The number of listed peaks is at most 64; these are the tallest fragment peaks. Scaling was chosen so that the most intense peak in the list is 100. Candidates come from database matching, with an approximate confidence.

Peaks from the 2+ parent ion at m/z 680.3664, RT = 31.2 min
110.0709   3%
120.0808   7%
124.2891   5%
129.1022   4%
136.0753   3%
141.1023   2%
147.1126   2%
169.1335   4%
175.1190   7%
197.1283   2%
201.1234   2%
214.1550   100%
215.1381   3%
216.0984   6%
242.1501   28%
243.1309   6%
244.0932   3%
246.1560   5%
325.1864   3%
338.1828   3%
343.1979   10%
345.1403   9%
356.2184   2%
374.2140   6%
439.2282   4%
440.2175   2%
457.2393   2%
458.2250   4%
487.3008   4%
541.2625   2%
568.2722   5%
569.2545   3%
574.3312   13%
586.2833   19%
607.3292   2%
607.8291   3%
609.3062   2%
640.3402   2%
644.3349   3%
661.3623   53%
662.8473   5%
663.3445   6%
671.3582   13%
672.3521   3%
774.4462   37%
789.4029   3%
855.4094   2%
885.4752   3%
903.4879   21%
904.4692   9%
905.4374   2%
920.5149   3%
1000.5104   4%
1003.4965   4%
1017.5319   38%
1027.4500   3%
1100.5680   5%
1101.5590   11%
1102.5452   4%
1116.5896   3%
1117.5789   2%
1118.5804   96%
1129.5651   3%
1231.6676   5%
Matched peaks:
- 175.1190: y1
- 246.1560: y2
- 374.2140: y3
- 487.3008: y4
- 574.3312: y5
- 661.3623: y6
- 774.4462: y7
- 903.4879: y8
- 1017.5319: y9
- 1118.5804: y10
- 1231.6676: y11
- 242.1501: b2
- 343.1979: b3
- 457.2393: b4
- 586.2833: b5
- 644.3349: y6-NH3
- 885.4752: y8-H2O
- 1000.5104: y9-NH3
- 1100.5680: y10-H2O
- 1101.5590: y10-NH3
- 607.3292: y11-H2O^2+
- 325.1864: b3-H2O
- 439.2282: b4-H2O
- 440.2175: b4-NH3
- 568.2722: b5-H2O
- 569.2545: b5-NH3
- 214.1550: a2
- 671.3582: precursor-H2O^2+
- 197.1283: LT-H2O internal
- 201.1234: IS internal
- 215.1381: LT internal
- 216.0984: TN internal
- 244.0932: NE internal
- 345.1403: TNE internal
- 458.2250: LTNE internal
- 607.8291: y11-H2O^2+ iso1
Candidate: [+57.0215]-ALTNEISSLQAR (prob. 0.70)
Precursor neutral mass: 1358.718 Da

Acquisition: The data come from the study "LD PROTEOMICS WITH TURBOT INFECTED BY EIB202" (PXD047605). Source species: Scophthalmus maximus. The sample: material: liver lipid droplets; time: 48 hours post-injection; treatment: PBS injection (control). The enzyme used for digestion was trypsin. Acquired on Q Exactive HF with HCD.